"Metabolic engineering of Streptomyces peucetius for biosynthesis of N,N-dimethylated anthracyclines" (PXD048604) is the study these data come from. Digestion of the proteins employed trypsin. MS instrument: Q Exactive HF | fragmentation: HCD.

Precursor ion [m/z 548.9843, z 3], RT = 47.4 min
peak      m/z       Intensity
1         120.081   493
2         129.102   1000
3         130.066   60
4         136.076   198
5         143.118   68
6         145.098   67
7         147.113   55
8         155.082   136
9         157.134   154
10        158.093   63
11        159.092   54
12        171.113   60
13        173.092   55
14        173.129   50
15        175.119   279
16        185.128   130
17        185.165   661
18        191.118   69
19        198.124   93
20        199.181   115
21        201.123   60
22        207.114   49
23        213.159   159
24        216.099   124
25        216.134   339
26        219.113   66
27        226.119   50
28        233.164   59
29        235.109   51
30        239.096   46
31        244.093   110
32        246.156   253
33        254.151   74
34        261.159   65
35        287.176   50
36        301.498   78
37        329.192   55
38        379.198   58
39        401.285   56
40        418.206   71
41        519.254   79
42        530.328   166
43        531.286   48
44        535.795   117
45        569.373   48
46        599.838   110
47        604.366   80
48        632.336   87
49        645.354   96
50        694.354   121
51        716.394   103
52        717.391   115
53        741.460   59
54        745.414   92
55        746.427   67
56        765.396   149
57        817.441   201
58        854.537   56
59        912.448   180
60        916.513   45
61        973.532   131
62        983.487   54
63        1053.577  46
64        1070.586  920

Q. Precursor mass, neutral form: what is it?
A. 1643.931 Da, from (m/z − 1.00728) × 3.

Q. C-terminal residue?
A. Arginine (R).

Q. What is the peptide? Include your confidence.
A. VLFSKPGVTADELIR
Conf.: secure

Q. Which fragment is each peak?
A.
120.081,F immonium
145.098,int TA-CO
155.082,int PG
158.093,y1-NH3
173.092,int TA
173.129,int VT-CO
175.119,y1
185.165,a2
198.124,int SK-H2O
201.123,int VT
207.114,int FS-CO
213.159,b2
216.134,int SK
233.164,int LF-CO
235.109,int FS
254.151,int PGV
261.159,int LF
401.285,y3
530.328,y4
535.795,y10 2+
599.838,y11 2+
645.354,y5
716.394,y6
817.441,y7
916.513,y8
973.532,y9
1070.586,y10
Another precursor seems to contribute: IAFAYLGDAR (2+), giving b2 185.128, y2 246.156, y4 418.206, y5 531.286, y6 694.354, y9 983.487